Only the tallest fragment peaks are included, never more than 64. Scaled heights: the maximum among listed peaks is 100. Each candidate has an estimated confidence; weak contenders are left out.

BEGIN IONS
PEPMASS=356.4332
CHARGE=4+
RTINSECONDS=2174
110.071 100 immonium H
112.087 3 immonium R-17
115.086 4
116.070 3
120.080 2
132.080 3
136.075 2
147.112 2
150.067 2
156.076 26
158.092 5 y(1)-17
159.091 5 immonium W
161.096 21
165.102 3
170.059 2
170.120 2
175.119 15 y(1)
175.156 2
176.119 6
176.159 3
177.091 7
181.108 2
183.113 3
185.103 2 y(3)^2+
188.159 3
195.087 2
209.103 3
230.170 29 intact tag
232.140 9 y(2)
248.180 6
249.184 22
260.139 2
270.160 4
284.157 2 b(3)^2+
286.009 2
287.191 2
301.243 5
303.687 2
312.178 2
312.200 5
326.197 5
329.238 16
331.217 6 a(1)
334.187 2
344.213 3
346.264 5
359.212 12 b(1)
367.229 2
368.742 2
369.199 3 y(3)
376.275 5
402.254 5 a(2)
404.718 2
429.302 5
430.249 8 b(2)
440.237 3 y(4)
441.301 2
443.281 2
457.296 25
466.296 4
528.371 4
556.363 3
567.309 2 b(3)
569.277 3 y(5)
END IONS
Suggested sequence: [TMT6plex]-EAHTWEAHGR
Match confidence: very high, 99%
Modified residues: a TMT 6/10/11-plex tag on the N-terminus; Chemical formula: C59[13C]4H92N19[15N]O18; Precursor mass error: +2.4 ppm; Explained intensity: 47%; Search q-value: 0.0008; Neutral mass: 1421.704 Da; Order not fixed by the main ion series: T4-W5

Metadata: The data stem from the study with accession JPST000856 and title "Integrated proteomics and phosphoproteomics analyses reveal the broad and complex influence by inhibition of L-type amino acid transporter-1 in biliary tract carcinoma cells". The analysed material came from Homo sapiens. Recorded for this sample: strain: KKU-100; material: biliary tract cancer cells; extract: whole proteome. Protein digestion was performed with trypsin. Instrument = Q Exactive.